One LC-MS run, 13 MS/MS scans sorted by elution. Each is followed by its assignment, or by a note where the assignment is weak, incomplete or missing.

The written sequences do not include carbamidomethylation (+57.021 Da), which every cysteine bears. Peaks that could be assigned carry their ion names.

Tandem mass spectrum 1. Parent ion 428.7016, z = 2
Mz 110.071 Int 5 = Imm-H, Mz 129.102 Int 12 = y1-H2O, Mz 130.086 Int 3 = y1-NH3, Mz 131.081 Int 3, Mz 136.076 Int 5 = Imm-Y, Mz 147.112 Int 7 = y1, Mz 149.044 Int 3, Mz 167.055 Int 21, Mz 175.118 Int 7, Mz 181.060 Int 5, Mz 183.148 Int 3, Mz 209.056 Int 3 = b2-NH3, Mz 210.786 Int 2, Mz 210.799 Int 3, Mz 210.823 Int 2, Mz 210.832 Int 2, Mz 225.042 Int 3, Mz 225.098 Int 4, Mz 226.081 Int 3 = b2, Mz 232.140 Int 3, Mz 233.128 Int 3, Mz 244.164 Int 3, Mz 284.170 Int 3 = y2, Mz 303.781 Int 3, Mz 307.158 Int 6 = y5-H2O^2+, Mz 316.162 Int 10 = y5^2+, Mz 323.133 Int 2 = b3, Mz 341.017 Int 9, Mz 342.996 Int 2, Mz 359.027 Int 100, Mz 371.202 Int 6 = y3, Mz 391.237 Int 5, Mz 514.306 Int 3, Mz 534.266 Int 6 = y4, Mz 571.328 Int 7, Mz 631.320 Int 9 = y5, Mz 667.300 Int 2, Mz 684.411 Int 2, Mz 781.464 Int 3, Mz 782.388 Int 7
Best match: (-17.03)-QNPYSHK [very likely, 90%]
Modifications: cyclisation to pyroglutamate on the N-terminus
Formula: C38H53N11O12
Observed mass: 855.389 Da

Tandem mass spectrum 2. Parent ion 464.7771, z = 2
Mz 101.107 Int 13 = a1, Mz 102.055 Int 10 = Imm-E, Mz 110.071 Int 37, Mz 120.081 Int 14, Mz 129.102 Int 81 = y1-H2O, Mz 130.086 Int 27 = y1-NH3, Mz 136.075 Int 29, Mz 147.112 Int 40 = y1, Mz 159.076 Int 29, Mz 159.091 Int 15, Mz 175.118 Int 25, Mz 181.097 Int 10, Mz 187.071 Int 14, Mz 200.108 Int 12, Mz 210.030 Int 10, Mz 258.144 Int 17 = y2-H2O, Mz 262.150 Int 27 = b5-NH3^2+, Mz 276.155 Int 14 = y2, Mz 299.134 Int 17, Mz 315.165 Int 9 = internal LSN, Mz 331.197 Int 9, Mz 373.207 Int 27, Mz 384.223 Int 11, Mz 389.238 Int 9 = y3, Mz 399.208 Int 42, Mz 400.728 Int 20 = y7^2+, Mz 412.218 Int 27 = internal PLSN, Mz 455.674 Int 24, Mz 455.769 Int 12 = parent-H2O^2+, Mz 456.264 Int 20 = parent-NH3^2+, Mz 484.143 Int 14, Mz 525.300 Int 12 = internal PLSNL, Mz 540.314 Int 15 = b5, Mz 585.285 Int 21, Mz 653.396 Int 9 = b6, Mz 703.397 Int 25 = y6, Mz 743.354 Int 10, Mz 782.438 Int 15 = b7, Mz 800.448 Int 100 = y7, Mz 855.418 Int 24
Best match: KPLSNLEK [toss-up, 60%]; KPLSNELK [long shot, 5%]; another sequence or form [long shot, 35%]
Observed mass: 927.540 Da

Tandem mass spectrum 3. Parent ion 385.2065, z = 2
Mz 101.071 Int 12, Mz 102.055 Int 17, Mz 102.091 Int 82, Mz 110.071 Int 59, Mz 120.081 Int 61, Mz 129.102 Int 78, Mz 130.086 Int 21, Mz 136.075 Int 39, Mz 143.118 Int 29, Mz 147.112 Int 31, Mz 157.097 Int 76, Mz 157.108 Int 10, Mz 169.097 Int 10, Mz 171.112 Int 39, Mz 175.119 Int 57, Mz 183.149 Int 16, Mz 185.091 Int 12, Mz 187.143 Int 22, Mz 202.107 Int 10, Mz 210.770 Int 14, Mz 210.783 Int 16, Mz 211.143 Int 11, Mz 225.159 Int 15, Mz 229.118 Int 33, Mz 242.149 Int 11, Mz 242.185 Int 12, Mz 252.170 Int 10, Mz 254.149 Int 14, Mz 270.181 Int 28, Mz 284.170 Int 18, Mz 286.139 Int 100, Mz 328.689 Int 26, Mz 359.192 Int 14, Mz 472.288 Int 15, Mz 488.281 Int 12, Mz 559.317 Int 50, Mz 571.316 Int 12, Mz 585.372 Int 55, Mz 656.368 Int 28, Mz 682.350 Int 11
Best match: unidentified
Observed mass: 768.398 Da

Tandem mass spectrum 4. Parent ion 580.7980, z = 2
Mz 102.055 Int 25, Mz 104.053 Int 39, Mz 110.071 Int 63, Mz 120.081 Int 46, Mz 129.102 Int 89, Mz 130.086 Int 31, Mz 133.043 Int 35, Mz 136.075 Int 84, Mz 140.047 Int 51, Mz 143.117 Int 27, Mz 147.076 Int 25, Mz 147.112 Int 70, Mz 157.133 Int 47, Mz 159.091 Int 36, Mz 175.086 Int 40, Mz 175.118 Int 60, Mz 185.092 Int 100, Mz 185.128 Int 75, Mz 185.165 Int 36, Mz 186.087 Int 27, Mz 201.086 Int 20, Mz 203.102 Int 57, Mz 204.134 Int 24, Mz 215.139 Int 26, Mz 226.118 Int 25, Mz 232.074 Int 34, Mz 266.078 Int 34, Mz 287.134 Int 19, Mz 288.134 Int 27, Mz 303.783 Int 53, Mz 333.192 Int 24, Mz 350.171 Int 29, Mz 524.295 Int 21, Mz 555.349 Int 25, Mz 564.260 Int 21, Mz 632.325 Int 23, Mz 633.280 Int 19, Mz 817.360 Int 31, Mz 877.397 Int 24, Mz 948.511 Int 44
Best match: none found
Observed mass: 1159.581 Da

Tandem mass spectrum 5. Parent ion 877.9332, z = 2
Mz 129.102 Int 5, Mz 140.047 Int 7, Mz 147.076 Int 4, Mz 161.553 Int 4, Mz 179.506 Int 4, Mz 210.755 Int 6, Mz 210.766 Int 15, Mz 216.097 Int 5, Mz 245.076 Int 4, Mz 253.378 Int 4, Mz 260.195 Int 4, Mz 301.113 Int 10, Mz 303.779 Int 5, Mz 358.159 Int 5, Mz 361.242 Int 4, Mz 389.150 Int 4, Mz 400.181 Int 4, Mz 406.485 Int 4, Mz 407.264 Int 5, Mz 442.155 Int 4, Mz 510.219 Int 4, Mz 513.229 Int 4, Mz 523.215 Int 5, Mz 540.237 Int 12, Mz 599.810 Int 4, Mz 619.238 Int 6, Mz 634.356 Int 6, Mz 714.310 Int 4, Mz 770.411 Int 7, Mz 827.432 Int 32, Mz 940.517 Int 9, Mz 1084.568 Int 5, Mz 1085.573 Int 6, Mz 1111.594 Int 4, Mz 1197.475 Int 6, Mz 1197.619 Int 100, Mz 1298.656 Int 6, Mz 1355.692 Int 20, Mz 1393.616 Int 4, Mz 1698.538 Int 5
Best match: unassigned
Observed mass: 1753.852 Da

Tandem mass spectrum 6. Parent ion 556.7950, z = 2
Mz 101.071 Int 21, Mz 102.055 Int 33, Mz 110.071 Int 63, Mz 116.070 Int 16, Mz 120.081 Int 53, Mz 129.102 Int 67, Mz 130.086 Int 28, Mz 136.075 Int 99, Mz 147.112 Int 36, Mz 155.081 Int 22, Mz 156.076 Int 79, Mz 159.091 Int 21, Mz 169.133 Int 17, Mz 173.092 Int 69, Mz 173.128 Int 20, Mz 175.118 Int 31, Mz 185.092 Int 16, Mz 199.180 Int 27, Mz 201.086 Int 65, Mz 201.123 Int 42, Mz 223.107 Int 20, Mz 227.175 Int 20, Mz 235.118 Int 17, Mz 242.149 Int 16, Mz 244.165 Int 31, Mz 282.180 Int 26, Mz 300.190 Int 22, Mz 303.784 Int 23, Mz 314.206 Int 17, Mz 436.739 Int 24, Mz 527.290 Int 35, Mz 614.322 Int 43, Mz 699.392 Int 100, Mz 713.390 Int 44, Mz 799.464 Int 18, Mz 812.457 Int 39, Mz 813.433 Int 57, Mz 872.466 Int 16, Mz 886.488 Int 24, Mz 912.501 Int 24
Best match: no confident match
Observed mass: 1111.575 Da

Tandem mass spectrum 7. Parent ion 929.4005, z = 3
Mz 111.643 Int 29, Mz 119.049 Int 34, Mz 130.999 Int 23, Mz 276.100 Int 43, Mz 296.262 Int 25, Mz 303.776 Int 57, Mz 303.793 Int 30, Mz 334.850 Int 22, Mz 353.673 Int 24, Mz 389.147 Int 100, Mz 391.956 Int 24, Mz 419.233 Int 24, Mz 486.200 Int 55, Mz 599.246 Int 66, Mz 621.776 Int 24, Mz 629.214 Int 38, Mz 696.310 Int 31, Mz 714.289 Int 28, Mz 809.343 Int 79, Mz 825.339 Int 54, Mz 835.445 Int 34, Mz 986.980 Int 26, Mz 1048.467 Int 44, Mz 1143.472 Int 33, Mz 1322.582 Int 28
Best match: no reliable match
Observed mass: 2785.180 Da

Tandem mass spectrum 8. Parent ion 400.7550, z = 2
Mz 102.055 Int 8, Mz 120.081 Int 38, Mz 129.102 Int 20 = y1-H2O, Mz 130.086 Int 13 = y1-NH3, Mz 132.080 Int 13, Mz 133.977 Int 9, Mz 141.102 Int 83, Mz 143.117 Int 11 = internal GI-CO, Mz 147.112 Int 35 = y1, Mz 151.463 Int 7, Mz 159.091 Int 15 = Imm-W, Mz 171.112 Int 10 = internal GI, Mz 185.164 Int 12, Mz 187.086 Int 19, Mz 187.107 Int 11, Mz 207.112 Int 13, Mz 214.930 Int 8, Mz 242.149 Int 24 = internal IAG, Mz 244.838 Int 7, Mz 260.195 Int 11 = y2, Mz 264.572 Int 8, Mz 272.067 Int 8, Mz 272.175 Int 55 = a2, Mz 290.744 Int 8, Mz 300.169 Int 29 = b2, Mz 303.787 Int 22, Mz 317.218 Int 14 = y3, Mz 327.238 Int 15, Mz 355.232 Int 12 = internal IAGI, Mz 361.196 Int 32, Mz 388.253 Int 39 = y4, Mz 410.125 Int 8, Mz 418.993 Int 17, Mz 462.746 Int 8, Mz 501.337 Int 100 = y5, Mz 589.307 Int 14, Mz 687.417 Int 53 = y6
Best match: LWIAGIK [near certain, 98%]
Modifications: none
Formula: C40H65N9O8
Observed mass: 799.495 Da

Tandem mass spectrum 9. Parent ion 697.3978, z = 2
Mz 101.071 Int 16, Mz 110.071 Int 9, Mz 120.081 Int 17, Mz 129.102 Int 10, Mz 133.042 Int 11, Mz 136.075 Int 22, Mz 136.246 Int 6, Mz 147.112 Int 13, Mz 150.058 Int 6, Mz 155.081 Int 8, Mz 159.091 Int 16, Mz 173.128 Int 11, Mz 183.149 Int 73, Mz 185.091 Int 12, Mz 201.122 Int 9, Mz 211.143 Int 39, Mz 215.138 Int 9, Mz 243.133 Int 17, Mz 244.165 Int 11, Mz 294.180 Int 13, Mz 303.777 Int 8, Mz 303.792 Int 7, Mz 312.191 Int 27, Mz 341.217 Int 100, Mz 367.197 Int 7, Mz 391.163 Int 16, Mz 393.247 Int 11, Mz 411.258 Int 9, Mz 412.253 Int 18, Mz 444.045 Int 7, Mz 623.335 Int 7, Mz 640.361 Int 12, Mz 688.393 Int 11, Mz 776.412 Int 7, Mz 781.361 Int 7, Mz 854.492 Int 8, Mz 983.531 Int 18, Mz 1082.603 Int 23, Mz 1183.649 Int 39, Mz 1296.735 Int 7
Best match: none found
Observed mass: 1392.781 Da

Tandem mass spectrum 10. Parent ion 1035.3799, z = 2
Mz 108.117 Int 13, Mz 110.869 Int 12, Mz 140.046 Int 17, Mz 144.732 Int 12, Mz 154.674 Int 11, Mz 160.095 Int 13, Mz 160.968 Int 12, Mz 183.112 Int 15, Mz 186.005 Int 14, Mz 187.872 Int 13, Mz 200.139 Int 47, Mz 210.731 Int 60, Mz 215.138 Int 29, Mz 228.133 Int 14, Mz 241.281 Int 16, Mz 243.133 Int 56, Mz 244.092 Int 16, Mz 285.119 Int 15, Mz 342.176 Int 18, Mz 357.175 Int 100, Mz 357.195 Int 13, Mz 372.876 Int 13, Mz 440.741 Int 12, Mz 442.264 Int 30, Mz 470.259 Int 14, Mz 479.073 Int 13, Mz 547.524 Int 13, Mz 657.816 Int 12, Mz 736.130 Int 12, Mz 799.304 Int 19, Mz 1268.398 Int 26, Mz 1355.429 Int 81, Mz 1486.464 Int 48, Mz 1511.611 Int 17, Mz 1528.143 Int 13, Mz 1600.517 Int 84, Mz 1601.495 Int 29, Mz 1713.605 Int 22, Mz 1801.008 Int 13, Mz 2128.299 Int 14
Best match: no reliable match
Observed mass: 2068.745 Da

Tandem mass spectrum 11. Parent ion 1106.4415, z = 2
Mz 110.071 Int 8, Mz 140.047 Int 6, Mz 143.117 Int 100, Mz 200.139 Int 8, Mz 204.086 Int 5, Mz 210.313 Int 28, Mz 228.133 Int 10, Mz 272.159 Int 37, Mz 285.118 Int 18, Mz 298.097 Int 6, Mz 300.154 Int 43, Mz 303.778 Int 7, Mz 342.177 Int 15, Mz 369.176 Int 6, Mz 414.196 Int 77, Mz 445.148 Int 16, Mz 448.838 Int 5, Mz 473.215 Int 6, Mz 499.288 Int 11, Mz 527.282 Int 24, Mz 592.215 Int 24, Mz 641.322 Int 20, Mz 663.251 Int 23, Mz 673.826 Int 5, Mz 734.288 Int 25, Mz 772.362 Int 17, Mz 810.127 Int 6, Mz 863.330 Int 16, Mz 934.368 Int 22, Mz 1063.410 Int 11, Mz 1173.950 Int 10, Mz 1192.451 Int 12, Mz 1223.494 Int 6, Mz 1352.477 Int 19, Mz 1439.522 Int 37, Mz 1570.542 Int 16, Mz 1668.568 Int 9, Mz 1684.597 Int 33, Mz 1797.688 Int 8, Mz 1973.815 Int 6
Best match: unassigned
Observed mass: 2210.868 Da

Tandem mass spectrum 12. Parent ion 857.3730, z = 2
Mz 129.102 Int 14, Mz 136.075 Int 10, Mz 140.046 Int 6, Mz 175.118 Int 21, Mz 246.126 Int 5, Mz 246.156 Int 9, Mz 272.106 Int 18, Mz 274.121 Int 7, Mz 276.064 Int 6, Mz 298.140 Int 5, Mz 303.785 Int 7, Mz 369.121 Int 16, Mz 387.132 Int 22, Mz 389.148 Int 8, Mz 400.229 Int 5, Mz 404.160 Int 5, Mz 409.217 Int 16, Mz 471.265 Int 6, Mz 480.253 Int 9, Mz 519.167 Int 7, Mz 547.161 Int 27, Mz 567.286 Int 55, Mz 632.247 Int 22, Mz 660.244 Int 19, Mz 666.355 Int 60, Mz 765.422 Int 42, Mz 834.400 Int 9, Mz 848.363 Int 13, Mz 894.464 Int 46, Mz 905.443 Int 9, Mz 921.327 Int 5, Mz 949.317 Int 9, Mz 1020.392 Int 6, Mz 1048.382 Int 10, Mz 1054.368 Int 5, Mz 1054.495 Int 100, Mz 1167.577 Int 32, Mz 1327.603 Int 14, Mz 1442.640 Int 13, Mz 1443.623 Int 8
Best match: not identified
Observed mass: 1712.731 Da

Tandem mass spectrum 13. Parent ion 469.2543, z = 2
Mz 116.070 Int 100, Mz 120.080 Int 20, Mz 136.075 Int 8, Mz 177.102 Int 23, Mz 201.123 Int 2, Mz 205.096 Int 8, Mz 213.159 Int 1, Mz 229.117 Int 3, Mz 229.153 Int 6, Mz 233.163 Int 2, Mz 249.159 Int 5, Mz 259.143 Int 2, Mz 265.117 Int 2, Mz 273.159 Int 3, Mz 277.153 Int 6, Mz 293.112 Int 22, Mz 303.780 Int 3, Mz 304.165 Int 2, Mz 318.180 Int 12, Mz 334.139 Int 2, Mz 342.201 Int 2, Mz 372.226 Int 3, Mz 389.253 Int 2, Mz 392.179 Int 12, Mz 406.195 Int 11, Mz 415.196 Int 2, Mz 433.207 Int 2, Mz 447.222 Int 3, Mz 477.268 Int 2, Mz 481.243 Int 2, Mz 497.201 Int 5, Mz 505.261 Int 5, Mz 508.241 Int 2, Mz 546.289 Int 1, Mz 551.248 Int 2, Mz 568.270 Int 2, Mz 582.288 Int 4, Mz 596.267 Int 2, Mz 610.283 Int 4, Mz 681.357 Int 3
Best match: unidentified
Observed mass: 936.494 Da

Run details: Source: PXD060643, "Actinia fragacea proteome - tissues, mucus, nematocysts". Derived from Actinia fragacea. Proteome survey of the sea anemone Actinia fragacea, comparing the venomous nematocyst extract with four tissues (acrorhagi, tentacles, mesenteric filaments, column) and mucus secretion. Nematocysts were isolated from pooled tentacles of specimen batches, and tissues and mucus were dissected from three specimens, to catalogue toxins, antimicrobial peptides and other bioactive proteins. Conditions of this sample: extract: SDT buffer protein extract, trypsin digest. Protein digestion was performed with trypsin. Instrument = Q Exactive HF; fragmentation = HCD.